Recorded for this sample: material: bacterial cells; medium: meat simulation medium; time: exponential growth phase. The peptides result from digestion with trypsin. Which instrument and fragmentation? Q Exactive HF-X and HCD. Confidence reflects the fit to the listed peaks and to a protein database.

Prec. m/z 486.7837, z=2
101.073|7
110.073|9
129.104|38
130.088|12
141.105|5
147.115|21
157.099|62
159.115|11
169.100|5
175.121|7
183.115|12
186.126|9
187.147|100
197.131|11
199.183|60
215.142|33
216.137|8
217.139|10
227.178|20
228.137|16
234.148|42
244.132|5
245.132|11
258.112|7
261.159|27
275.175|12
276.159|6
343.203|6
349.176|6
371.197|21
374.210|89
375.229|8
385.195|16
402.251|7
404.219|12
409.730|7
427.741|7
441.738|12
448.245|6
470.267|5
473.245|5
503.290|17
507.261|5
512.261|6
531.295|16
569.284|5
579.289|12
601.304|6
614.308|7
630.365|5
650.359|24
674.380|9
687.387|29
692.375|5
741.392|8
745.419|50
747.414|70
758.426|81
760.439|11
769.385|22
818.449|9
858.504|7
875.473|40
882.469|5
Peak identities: {"a2": 187.147, "y7": 758.426, "b2": 215.142, "y6": 687.387, "int. AGV": 228.137, "y4": 531.295, "b2-H2O": 197.131, "y7-NH3": 741.392, "y8-NH3++": 427.741, "y3": 402.251, "y1": 175.121, "b4": 343.203, "y5": 630.365}
Sequence: TLAGVELNR, secure
Modified residues: none
Theoretical neutral mass: 971.5400 Da
Precursor mass error: +13.2 ppm
Backbone bonds with an ion: 6 of 8
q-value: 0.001
Source protein: Large ribosomal subunit protein bL20 (rplT, A0AB35FYJ0)
Residues: 83-91
Neutral mass: 971.553 Da
Termini: one end was not made by the enzyme
Residues whose order the peaks leave open: T1-L2, L7-N8